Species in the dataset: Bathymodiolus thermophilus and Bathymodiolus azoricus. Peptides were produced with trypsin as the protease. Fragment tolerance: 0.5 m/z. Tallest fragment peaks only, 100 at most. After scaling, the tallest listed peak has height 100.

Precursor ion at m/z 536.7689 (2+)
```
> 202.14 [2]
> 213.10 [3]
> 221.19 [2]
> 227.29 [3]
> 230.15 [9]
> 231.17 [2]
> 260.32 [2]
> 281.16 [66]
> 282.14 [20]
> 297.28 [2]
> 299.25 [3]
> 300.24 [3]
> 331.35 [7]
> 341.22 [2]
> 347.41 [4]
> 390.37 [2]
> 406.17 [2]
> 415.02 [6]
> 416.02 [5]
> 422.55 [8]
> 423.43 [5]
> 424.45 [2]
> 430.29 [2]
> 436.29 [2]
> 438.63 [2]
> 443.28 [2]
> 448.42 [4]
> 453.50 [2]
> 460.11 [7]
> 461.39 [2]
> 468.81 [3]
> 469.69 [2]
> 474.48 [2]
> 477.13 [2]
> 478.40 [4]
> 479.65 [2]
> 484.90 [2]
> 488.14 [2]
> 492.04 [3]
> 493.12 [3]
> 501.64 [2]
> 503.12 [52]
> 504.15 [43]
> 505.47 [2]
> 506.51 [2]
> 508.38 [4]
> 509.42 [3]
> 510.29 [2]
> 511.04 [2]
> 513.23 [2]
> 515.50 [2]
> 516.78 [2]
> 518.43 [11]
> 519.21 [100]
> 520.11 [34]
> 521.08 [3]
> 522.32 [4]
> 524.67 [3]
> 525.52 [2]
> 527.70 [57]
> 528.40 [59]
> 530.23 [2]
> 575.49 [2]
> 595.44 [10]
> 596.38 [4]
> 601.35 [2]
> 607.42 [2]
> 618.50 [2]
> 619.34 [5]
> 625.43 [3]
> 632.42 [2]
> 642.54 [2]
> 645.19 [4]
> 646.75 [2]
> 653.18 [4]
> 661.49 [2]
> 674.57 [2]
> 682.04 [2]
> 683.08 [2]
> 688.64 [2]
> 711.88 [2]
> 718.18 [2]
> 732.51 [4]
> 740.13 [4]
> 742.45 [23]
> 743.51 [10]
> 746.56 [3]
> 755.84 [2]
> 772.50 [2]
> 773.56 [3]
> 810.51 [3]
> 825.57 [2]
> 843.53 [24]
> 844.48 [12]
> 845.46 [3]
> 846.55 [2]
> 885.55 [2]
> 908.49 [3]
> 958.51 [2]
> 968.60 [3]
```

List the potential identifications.
NDTFFTSIK (confidence 0.99)

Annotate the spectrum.
527.70 (precursor-H2O^2+), 843.53 (y(7)), 742.45 (y(6)), 844.48 (y(7) iso1), 595.44 (y(5)), 743.51 (y(6) iso1), 230.15 (b(2)), 596.38 (y(5) iso1), 478.40 (b(4)), 448.42 (y(4)), 347.41 (y(3)), 908.49 (b(8)-H2O), 625.43 (b(5)), 213.10 (b(2)-NH3), 825.57 (y(7)-H2O), 958.51 (y(8))